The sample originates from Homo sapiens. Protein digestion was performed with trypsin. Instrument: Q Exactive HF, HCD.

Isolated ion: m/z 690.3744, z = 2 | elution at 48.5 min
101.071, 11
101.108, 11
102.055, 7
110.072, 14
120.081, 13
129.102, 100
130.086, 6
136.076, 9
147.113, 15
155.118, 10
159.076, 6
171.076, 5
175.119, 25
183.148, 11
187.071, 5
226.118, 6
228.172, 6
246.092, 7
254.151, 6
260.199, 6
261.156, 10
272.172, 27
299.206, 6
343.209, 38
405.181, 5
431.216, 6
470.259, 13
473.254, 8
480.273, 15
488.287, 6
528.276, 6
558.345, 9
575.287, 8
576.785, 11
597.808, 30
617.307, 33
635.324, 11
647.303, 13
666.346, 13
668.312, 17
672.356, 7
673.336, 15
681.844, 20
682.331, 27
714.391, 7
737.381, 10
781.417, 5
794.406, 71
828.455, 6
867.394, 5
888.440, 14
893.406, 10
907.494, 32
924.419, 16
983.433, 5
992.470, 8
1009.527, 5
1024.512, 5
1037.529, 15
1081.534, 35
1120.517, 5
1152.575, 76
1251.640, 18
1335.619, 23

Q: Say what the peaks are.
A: y10 1152.58, y7 794.41, y3 343.21, y9 1081.53, y8 907.49, y1 175.12, y11 1251.64, b9 1037.53, y4 480.27, H immonium 110.07, y5 666.35, y10(2+) 576.79, a1 101.11, y6 737.38, b4 473.25, internal-AC(pam) 246.09, b7 714.39, b3 299.21, b2 228.17

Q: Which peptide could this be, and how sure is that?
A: KVAC(pam)IGAWHPAR, very likely

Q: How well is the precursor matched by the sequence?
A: Calculation gives m/z 690.3719, hence an error of +3.6 ppm.

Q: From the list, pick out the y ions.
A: y1, y3, y4, y5, y6, y7, y8, y9, y10 and y11.

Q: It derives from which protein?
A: Large ribosomal subunit protein uL3 (RPL3, P39023), residues 250 to 261 (not unique: other genes encoding it, 1).